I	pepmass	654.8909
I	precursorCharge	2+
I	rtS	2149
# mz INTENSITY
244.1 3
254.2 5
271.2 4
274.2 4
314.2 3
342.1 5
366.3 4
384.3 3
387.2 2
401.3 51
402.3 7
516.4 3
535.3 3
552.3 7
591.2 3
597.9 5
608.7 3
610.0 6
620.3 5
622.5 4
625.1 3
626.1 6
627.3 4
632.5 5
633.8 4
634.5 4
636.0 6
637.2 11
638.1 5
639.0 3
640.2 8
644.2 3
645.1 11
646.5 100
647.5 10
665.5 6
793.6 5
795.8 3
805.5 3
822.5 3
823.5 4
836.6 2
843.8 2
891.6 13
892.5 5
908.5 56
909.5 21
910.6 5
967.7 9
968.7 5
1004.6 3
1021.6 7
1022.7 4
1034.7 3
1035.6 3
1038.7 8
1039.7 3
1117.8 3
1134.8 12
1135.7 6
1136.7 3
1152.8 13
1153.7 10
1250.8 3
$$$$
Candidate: RNAPLLQDLIR (firm, 99%)
Modifications: none | Monoisotopic mass: 1307.7674 Da | Precursor error: -0.1 ppm | Explained intensity: 45% | Bonds covered: 7 of 10 | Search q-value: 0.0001 | Protein's organism: Trypanosoma brucei
Peaks accounted for: 401.3: y3 | 516.4: y4 | 967.7: y8 | 1038.7: y9 | 1152.8: y10 | 665.5: b6 | 793.6: b7 | 908.5: b8 | 1134.8: b10 | 384.3: y3-NH3 | 254.2: b2-NH3 | 891.6: b8-NH3 | 1004.6: b9-NH3 | 1117.8: b10-NH3 | 402.3: y3 isotope | 892.5: b8-NH3 isotope | 909.5: b8 isotope | 968.7: y8 isotope | 1039.7: y9 isotope | 1153.7: y10 isotope

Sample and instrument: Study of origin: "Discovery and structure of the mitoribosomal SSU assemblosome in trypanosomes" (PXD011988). Taxonomy: Trypanosoma brucei brucei TREU927. Conditions of this sample: strain: TREU927; material: affinity-purified mitoribosomal small subunit assembly intermediate. Proteolysis was carried out with trypsin. Measurements were performed with LTQ Orbitrap Elite as the instrument. Low-resolution MS/MS; allow 0.5 m/z on fragment masses.